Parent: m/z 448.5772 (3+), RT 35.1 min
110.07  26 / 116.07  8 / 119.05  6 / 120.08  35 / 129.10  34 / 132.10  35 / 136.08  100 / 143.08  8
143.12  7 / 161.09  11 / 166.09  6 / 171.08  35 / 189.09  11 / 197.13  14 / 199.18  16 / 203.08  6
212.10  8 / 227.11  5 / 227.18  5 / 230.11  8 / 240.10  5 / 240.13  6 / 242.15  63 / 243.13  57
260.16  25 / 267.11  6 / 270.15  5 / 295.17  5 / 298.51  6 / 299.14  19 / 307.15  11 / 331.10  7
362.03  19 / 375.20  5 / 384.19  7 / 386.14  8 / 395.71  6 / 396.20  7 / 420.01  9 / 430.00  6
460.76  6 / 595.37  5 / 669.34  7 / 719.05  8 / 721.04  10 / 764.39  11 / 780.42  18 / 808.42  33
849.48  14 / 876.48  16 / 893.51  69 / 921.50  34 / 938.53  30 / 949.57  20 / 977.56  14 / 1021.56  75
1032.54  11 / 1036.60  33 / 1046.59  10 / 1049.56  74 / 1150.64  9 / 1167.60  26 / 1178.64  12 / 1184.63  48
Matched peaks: y1 at 132.10 | y2 at 295.17 | b6 at 808.42 | b7 at 921.50 | b8 at 1049.56 | b6-H2O^2+ at 395.71 | b6-NH3^2+ at 396.20 | b8-NH3 at 1032.54 | a6 at 780.42 | a7 at 893.51 | a8 at 1021.56 | imm. H at 110.07 | imm. Y at 136.08
Leading candidate: REHRQTIQYI (good, 90%)
Modified residues: none
Theoretical neutral mass: 1342.7106 Da
Mass error: -0.6 ppm
Intensity explained: 39%
Bond coverage: 4 of 9
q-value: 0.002
Protein match: RNA cytidine acetyltransferase (NAT10, Q9H0A0)
Position in protein: 362-371
Stretches of unproven order: R1-T6

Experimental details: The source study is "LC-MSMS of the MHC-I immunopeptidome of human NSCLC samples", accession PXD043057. Sample organism: Homo sapiens. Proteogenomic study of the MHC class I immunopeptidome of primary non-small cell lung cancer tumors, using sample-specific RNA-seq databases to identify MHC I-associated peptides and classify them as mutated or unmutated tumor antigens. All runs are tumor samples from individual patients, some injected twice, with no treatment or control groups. Sample conditions: material: lung tumor tissue; clinical group: non-small cell lung carcinoma; extract: MHC class I immunoprecipitation (W6/32), eluted peptides. Keep in mind that nobody digested this sample with a protease before measuring it. MS used: orbitrap.